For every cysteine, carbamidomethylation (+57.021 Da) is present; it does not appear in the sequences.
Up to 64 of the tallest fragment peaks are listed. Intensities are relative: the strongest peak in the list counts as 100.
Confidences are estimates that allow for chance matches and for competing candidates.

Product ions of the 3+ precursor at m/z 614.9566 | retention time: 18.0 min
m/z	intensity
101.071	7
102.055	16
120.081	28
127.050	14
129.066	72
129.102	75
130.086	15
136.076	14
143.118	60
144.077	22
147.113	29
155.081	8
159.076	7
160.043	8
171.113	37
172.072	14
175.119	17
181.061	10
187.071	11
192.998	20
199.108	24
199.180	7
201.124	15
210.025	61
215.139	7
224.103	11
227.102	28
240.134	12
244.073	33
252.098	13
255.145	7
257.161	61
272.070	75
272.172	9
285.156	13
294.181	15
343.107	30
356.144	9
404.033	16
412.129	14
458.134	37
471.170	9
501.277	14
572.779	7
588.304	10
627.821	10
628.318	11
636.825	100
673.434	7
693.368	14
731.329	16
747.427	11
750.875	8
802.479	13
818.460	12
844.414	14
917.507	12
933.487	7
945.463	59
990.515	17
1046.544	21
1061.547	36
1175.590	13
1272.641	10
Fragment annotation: Imm-Q at 101.07 | Imm-E at 102.06 | y1-H2O at 129.10 | y1-NH3 at 130.09 | y1 at 147.11 | a2 at 244.07 | b2 at 272.07 | b3 at 343.11 | PEE internal at 356.14 | b4 at 458.13 | PEED internal at 471.17 | y9++ at 588.30 | y10-H2O++ at 627.82 | y10-NH3++ at 628.32 | y10++ at 636.83 | y5 at 673.43 | y11++ at 693.37 | y12++ at 750.88 | y6 at 802.48 | y7 at 917.51 | y8 at 1046.54 | y9 at 1175.59 | y10 at 1272.64
First choice: [Gln->pyro-Glu]-QCADLPEEDEELRKK (0.99)
Elemental formula: C76H123N21O30S | Calculated monoisotopic mass: 1841.8465 Da | Matched intensity: 40% | Species: Homo sapiens | Observed mass: 1841.848 Da | Stretches of unproven order: Q1-C2, E11-K14

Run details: Biological source: Homo sapiens. Recorded for this sample: run type: fraction series; material: post-mortem brain tissue; clinical group: dementia; fraction: ERLIC fraction 12. The protease used was trypsin. Tandem mass spectra were obtained by HCD.